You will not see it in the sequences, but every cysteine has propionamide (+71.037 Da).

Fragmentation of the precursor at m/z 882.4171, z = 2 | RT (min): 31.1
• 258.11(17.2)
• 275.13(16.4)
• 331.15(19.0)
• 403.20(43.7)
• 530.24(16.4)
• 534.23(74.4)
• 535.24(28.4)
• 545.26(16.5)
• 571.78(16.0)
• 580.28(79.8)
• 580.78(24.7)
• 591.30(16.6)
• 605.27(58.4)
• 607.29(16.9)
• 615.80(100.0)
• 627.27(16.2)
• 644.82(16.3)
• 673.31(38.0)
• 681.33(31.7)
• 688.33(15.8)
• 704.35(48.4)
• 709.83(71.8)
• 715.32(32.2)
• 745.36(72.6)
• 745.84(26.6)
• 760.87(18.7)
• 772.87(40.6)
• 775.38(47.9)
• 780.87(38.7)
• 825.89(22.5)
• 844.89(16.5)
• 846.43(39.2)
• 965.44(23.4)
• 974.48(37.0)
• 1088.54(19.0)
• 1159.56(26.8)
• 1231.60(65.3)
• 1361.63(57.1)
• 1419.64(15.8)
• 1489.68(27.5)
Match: NPHVQQAAQNAAMGAAQG
Match probability: 99%
PTMs: none; Theoretical neutral mass: 1762.8169 Da; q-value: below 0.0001; Species: Homo sapiens; Precursor neutral mass: 1762.820 Da; Residues the ladder does not order: N1-Q6
Peak annotations: 615.80 b(12)++, 580.28 b(11)++, 534.23 y(6), 745.36 b(15)++, 709.83 b(14)++, 605.27 y(7), 1361.63 b(13), 704.35 b(6), 775.38 b(7), 403.20 y(5), 846.43 b(8), 780.87 b(16)++, 974.48 b(9), 681.33 b(13)++, 1489.68 b(15), 1159.56 b(11), 331.15 b(3)-H2O, 1088.54 b(10), 258.11 y(3)-NH3, 607.29 b(12)-NH3++, 844.89 b(17)++, 275.13 y(3)

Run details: The sample was sourced from Homo sapiens. Recorded for this sample: material: cerebral cortex; clinical group: chronic traumatic encephalopathy; extract: sarkosyl-insoluble fraction. The protein sample was treated with trypsin for digestion. Run on timsTOF Pro.